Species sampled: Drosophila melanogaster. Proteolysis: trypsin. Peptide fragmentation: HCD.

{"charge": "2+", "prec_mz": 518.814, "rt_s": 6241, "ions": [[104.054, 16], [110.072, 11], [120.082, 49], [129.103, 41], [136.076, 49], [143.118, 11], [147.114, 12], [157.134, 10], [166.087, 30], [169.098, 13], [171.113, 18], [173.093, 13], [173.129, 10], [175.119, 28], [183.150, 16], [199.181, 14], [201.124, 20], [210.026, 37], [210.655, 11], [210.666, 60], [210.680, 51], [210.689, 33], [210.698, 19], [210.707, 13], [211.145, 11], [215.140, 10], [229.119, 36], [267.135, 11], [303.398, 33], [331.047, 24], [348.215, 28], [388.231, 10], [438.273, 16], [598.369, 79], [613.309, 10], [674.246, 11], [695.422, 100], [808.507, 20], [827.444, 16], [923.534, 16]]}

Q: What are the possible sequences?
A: IDLPPLGGVR - near certain

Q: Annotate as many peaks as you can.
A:
175.119 y(1)
388.231 y(4)
598.369 y(6)
695.422 y(7)
348.215 y(7)(2+)
808.507 y(8)
923.534 y(9)
229.119 b(2)
201.124 a(2)

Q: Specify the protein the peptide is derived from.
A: Peroxiredoxin-5 (Prx5, Q960M4), residues 145 to 154.

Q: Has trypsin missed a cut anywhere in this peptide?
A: No missed sites.

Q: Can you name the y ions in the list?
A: y1, y4, y6, y7, y8 and y9.

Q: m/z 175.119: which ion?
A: Ion y(1) is the peak at m/z 175.119: the last residue (R), charge 1+.